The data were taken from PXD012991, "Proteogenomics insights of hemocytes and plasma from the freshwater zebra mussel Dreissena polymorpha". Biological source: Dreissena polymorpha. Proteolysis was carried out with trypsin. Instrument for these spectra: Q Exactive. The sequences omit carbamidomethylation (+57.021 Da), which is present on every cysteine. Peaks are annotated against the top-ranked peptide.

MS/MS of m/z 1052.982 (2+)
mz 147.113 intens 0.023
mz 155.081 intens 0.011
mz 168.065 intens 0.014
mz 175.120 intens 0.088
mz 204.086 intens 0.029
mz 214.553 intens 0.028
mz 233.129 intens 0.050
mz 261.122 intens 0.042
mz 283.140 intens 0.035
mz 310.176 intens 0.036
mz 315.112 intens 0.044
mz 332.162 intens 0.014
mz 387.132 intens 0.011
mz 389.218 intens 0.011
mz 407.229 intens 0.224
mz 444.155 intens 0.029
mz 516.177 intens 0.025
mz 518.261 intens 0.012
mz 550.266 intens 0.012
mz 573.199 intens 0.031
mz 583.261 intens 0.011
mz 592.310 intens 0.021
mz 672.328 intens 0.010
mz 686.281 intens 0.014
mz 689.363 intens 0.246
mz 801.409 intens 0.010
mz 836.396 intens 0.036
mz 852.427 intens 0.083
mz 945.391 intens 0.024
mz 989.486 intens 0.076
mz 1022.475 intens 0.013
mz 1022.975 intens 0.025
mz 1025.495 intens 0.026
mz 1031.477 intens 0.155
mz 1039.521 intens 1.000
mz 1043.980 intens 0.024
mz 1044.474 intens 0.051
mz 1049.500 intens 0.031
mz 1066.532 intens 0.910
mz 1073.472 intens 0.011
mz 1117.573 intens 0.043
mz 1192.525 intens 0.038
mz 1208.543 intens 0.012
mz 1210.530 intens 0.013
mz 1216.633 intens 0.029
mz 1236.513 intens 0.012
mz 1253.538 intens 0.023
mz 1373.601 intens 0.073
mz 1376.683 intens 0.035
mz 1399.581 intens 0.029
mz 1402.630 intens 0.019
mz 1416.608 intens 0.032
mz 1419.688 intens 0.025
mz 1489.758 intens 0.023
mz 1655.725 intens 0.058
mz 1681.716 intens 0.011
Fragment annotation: 147.113 y1 +K | 310.176 y2 +Y | 407.229 y3 +P | 592.310 y5 +GQ | 689.363 y6 +P | 852.427 y7 +Y | 989.486 y8 +H | 1419.688 y11 +CVK[+43.0058] | 155.081 b2 +GP | 315.112 b3 +C | 444.155 b4 +E | 573.199 b5 +E | 686.281 b6 +L | 945.391 b8 +CV | 1253.538 b10 +K[+43.0058]H | 1416.608 b11 +Y | 389.218 y3-H2O | 518.261 y4-NH3 | 1236.513 b10-NH3 | 1399.581 b11-NH3 | 1681.716 b14-NH3 | 1043.980 precursor-H2O++ | 1044.474 precursor-NH3++ | 283.140 internal PGQ | 387.132 internal PCE | 516.177 internal PCEE
Sequence: GPCEELCVK[+43.0058]HYPGQPYK [more likely than not]